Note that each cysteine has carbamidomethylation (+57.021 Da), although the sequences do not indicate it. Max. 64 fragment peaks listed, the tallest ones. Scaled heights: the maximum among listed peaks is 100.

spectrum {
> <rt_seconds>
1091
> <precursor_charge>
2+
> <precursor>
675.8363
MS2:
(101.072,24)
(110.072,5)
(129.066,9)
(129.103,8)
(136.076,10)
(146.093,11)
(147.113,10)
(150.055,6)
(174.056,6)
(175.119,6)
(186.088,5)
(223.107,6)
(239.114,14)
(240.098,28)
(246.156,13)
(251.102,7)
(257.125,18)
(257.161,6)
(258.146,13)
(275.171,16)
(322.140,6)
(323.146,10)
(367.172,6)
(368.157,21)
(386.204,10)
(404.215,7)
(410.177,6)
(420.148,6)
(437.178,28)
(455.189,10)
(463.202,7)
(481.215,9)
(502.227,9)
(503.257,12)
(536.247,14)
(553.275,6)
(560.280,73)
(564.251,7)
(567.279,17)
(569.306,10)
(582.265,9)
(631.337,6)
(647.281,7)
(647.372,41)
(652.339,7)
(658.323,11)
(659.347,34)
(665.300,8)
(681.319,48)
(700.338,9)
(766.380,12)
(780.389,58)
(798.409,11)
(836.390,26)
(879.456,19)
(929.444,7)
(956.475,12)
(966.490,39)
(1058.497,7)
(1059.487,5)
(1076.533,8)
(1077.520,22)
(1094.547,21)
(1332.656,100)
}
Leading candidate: QQQSVVNYEQK - almost certain
Precursor mass error: +0.4 ppm
Matched intensity: 46%
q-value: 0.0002
Stretches of unproven order: none
Matched peaks: y1 at 147.113, y2 at 275.171, y3 at 404.215, y4 at 567.279, y5 at 681.319, y6 at 780.389, y7 at 879.456, y8 at 966.490, y9 at 1094.547, b2 at 257.125, y1-H2O at 129.103, y2-H2O at 257.161, y2-NH3 at 258.146, y3-H2O at 386.204, y9-H2O at 1076.533, y9-NH3 at 1077.520, b2-H2O at 239.114, b2-NH3 at 240.098, b3-H2O at 367.172, b3-NH3 at 368.157, b4-NH3 at 455.189, b5-H2O at 553.275, b6-H2O at 652.339, b7-H2O at 766.380, b8-H2O at 929.444, b9-H2O at 1058.497, a1 at 101.072, Y immonium at 136.076

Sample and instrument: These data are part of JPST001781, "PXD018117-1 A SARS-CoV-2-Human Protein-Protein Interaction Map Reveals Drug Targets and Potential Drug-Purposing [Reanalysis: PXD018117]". The peptides result from digestion with trypsin. Mass spectrometer: Q Exactive Plus.